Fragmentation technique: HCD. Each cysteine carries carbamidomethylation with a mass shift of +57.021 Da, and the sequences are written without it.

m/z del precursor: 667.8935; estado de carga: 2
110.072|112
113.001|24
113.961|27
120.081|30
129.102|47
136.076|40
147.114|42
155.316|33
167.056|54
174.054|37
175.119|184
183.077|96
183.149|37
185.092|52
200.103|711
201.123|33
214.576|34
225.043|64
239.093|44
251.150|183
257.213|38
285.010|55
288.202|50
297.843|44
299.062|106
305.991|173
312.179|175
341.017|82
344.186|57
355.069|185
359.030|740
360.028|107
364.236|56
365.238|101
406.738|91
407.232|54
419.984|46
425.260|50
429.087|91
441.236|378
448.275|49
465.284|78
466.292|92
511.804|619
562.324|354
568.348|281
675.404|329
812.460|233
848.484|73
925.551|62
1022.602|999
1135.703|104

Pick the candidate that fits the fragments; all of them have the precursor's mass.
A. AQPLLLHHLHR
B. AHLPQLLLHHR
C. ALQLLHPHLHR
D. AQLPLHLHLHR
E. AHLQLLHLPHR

Selected: D, AQLPLHLHLHR. In terms of matched b and y ions, the counts are 10 for A, 4 for B, 6 for C, 12 for D and 3 for E.

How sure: 99%
Explained peaks:
110.072 immonium H
175.119 y1
183.077 b2-17
200.103 b2
251.150 int. LH
312.179 y2
364.236 int. LHL
406.738 y6(2+)
425.260 y3
511.804 y8(2+)
562.324 y4
568.348 y9(2+)
675.404 y5
812.460 y6
925.551 y7
1022.602 y8